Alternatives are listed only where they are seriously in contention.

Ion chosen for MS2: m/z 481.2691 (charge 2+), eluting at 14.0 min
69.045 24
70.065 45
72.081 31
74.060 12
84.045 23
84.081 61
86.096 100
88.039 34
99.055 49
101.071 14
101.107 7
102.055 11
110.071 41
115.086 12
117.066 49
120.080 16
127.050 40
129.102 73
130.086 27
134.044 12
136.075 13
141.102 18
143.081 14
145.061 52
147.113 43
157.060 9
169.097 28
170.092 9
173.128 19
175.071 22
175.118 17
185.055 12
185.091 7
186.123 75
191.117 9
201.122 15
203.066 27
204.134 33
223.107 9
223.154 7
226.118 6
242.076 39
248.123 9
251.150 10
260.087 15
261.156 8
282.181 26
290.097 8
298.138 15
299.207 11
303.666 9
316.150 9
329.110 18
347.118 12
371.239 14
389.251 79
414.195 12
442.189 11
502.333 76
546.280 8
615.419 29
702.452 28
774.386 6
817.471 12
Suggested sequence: GSDSLIK(cam)GK
Chance of being right: 75%
Alternatives: nothing close
Ion assignments: 147.113 is y1, 204.134 is y2, 389.251 is y3, 502.333 is y4, 615.419 is y5, 702.452 is y6, 817.471 is y7, 145.061 is b2, 260.087 is b3, 347.118 is b4, 129.102 is y1-H2O, 130.086 is y1-NH3, 186.123 is y2-H2O, 371.239 is y3-H2O, 127.050 is b2-H2O, 242.076 is b3-H2O, 329.110 is b4-H2O, 442.189 is b5-H2O, 117.066 is a2, 173.128 is internal SL-CO, 175.071 is internal SD-CO, 185.055 is internal SD-H2O, 201.122 is internal SL, 203.066 is internal SD, 290.097 is internal SDS, 298.138 is internal DSL-H2O, 299.207 is internal IK(cam), 316.150 is internal DSL, 84.081 is imm K-NH3, 86.096 is imm L/I, 88.039 is imm D, 101.107 is imm K

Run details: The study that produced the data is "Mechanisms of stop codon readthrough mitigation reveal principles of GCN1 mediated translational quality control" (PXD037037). Organisms in this study: Caenorhabditis elegans and Homo sapiens. The sample was digested using trypsin. Mass spectrometer Q Exactive HF, fragmentation HCD.